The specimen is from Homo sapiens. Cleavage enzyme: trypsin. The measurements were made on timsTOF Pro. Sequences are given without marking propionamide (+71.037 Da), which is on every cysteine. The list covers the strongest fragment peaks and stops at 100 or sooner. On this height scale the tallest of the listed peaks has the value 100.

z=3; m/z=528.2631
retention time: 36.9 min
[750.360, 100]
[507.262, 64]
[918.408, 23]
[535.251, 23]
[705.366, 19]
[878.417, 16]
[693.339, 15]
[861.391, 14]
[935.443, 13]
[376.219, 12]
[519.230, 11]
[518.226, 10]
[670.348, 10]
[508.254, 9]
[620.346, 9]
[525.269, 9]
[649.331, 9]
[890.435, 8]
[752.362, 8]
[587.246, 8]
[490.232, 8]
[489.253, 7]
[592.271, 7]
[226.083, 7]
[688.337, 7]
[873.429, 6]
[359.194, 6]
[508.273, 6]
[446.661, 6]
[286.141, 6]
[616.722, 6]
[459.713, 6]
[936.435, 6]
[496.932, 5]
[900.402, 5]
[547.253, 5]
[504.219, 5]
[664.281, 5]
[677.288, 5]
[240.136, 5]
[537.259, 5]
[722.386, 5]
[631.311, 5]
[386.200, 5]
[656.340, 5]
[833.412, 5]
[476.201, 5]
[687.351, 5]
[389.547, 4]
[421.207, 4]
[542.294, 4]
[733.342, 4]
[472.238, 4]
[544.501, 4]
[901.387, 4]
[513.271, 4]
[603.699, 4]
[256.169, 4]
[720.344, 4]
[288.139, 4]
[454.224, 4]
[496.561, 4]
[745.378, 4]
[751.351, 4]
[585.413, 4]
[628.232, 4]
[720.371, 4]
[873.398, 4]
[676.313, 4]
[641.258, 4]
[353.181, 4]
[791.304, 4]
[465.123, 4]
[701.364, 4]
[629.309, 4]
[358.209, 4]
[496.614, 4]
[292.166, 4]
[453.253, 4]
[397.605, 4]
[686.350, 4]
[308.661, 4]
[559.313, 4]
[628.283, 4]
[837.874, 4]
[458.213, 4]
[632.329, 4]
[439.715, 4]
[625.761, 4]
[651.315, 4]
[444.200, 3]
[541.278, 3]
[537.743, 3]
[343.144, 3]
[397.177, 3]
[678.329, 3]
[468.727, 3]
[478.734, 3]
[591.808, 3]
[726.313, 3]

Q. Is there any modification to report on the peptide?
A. No, none.

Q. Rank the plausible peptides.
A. YKENLGQGWMTQK (almost certain)

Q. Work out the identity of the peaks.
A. 376.219 = y3 +TQK, 507.262 = y4 +M, 693.339 = y5 +W, 750.360 = y6 +G, 878.417 = y7 +Q, 439.715 = y7^2+, 935.443 = y8 +G, 292.166 = b2 +YK, 421.207 = b3 +E, 535.251 = b4 +N, 705.366 = b6 +LG, 353.181 = b6^2+, 833.412 = b7 +Q, 890.435 = b8 +G, 358.209 = y3-H2O, 359.194 = y3-NH3, 489.253 = y4-H2O, 490.232 = y4-NH3, 676.313 = y5-NH3, 733.342 = y6-NH3, 861.391 = y7-NH3, 918.408 = y8-NH3, 459.713 = y8-NH3^2+, 518.226 = b4-NH3, 631.311 = b5-NH3, 687.351 = b6-H2O, 688.337 = b6-NH3, 873.398 = b8-NH3

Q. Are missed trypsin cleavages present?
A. The sequence shows 1: after K2.

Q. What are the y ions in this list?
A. y3, y4, y5, y6, y7 and y8.

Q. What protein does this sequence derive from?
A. Epoxide hydrolase 1 (EPHX1, P07099), residues 374 to 386.